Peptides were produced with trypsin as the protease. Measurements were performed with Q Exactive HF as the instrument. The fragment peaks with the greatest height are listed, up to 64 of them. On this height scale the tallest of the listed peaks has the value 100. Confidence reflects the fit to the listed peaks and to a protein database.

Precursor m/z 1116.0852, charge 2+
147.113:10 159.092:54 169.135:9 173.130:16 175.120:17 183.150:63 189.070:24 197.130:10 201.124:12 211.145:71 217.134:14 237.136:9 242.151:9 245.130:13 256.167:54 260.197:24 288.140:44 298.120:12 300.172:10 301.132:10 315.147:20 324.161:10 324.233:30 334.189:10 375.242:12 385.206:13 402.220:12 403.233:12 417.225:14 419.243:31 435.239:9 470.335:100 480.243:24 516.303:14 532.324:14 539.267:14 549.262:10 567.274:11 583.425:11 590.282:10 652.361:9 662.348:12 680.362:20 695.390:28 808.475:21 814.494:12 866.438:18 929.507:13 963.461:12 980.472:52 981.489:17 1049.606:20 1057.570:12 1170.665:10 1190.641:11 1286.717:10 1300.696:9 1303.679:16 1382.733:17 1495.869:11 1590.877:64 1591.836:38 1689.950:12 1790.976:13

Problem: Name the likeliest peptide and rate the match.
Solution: MGVLDGVLM(ox)ELQDC(cam)ALPLLK (0.99)

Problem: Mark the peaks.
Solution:
147.113	y1
260.197	y2
470.335	y4
583.425	y5
814.494	y7
929.507	y8
1057.570	y9
1170.665	y10
189.070	b2
288.140	b3
1382.733	y12-CH4SO

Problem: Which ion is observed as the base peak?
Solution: m/z 470.335 represents y4, namely the last 4 residues (PLLK), charge 1+.

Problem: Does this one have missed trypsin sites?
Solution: There are none.